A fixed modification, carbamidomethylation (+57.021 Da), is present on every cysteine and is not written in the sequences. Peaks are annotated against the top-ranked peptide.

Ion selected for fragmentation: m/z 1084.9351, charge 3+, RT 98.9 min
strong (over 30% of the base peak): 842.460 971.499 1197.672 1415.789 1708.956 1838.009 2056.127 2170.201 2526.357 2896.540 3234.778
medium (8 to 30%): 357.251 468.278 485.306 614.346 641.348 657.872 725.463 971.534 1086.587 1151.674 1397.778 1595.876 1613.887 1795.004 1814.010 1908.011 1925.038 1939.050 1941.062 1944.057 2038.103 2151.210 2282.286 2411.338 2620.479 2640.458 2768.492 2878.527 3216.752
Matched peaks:
- 357.251: y3
- 468.278: y4-NH3
- 485.306: y4
- 614.346: y5
- 641.348: int(PTLSEL)
- 657.872: b11 2+
- 725.463: b6
- 842.460: y7
- 971.499: y8
- 1151.674: b10
- 1197.672: y10
- 1397.778: b12-H2O
- 1415.789: b12
- 1595.876: b14-H2O
- 1613.887: b14
- 1708.956: b15-H2O
- 1814.010: b16
- 1838.009: y16
- 1925.038: b17-H2O
- 1939.050: y17
- 2038.103: b18-H2O
- 2056.127: b18
- 2151.210: b19-H2O
- 2282.286: b20
- 2411.338: b21
- 2526.357: b22
- 2768.492: b24
- 2878.527: b25-H2O
- 2896.540: b25
Peptide: TIQLLRPDTLYTPTLSELIIEDIEQPLK
ID confidence: fairly high, 90%
Also possible: none
Modified residues: none
Bond coverage: 13 of 27
From protein: Alpha-2-macroglobulin (LOC113115116, A0A6P6QYB1)
Measured neutral mass: 3251.783 Da

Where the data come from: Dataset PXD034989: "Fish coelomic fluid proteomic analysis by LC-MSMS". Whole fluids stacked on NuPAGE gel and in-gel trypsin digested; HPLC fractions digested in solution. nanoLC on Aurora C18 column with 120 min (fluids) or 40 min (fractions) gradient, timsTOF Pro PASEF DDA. The digesting enzyme was trypsin. Run on timsTOF Pro.